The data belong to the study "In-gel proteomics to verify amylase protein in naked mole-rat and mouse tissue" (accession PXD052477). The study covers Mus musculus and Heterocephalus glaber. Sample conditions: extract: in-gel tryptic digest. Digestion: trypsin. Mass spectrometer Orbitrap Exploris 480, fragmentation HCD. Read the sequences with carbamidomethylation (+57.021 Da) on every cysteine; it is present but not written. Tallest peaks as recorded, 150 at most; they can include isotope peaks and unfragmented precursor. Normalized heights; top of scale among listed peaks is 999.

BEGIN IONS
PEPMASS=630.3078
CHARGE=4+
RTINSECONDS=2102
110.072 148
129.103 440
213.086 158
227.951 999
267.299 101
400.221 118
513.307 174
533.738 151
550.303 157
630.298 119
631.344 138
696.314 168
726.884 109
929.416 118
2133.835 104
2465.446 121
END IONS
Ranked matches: {"DGKVLKEDELPDLHTEYQM(ox)NK": "probable"}
Modifications: oxidation on M19 | Calculated monoisotopic mass: 2517.2057 Da | Intensity explained: 43% | Backbone bonds with an ion: 5 of 20 | Observed mass: 2517.202 Da | Order taken from the database: D1-V4, K6-L10, P11-L13, T15-K21
Fragment matches: 110.07 immonium H, 129.10 y1-H2O, 400.22 b4, 513.31 b5, 533.74 y8²⁺, 696.31 y11²⁺, 726.88 b13²⁺, 929.42 y7